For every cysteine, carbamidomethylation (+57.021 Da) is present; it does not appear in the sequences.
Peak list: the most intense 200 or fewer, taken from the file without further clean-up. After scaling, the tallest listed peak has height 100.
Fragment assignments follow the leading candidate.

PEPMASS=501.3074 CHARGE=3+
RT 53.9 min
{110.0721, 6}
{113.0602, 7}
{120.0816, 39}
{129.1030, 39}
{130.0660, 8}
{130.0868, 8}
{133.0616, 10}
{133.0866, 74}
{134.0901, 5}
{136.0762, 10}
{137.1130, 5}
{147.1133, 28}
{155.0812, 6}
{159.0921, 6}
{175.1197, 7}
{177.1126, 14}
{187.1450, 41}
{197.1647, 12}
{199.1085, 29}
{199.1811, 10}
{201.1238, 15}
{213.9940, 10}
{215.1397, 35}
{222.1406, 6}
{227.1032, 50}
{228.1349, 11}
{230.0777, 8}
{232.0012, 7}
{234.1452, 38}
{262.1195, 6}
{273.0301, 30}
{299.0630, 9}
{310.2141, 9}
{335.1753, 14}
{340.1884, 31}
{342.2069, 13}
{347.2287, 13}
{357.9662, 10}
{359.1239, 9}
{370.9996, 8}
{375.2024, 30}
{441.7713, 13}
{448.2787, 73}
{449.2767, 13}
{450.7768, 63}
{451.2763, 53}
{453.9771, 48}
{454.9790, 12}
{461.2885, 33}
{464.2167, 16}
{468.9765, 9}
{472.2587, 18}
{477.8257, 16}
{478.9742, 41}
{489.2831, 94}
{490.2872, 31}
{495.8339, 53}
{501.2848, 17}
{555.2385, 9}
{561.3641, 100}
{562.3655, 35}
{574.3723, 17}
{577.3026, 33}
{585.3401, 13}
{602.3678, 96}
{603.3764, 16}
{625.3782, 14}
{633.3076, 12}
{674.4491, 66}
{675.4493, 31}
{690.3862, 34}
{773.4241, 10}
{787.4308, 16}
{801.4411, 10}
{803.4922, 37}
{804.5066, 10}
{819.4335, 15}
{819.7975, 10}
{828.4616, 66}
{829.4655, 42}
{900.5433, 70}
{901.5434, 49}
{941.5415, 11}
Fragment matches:
| m/z | ion |
|---|---|
| 120.0816 | imm. F |
| 129.1030 | y1-H2O |
| 130.0868 | y1-NH3 |
| 147.1133 | y1 |
| 187.1450 | int IT-CO |
| 199.1085 | int PE-CO |
| 201.1238 | int LS |
| 215.1397 | int IT |
| 227.1032 | int PE |
| 234.1452 | y2 |
| 262.1195 | int NF |
| 340.1884 | int LPE |
| 347.2287 | y3 |
| 375.2024 | int NFL |
| 441.7713 | y8-H2O²⁺ |
| 448.2787 | y4 |
| 450.7768 | y8²⁺ |
| 451.2763 | y8²⁺ iso1 |
| 461.2885 | a4 |
| 472.2587 | b4-NH3 |
| 489.2831 | b4 |
| 490.2872 | b4 iso1 |
| 561.3641 | y5 |
| 562.3655 | y5 iso1 |
| 574.3723 | a5 |
| 585.3401 | b5-NH3 |
| 602.3678 | b5 |
| 603.3764 | b5 iso1 |
| 674.4491 | y6 |
| 675.4493 | y6 iso1 |
| 803.4922 | y7 |
| 828.4616 | b7 |
| 829.4655 | b7 iso1 |
| 900.5433 | y8 |
| 901.5434 | y8 iso1 |
| 941.5415 | b8 |
Peptide matches:
- KVNFLPEIITLSK 99%
Modified residues: none
Elemental formula: C71H120N16O19
Theoretical neutral mass: 1500.8916 Da
Precursor mass error: +5.9 ppm
Matched intensity: 66%
Observed mass: 1500.900 Da

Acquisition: The sample was obtained from Homo sapiens. Method used for fragmentation: HCD.